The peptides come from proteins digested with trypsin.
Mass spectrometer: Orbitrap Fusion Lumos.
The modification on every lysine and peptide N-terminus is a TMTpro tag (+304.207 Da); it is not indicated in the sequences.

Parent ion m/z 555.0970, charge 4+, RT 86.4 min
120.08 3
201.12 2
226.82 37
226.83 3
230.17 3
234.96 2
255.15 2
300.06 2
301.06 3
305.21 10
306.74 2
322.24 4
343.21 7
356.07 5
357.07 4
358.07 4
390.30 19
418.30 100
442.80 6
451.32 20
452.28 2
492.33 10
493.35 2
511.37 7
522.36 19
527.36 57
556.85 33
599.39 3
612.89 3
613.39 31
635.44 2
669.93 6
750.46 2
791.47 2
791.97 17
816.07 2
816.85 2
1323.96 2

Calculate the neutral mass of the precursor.
2216.359 Da, the result of (m/z minus 1.00728) times 4.

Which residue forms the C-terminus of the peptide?
Residue: lysine (K).

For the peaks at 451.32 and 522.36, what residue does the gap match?
That is a gap of 71.04, so it matches alanine (A) (residue mass 71.04).

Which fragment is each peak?
| m/z | ion |
|---|---|
| 451.32 | y1 +K |
| 522.36 | y2 +A |
| 635.44 | y3 +L |
| 750.46 | y4 +D |
| 452.28 | b1 +F |
| 442.80 | b2^2 +K |
| 492.33 | b3^2 +V |
| 556.85 | b4^2 +E |
| 613.39 | b5^2 +L |
| 669.93 | b6^2 +I |
| 791.97 | b8^2 +ED |
| 120.08 | immonium F |
| 305.21 | cleaved tag |

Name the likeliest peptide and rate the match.
FKVELIEDLAK (prob. 99%)

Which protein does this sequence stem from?
Threonine--tRNA ligase (thrS, Q6MML0), residues 161 to 171.

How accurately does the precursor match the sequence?
With a calculated m/z of 555.0973, the error comes to -0.6 ppm.

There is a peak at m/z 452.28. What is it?
m/z 452.28, ion b1, the first residue (F), charge 1+.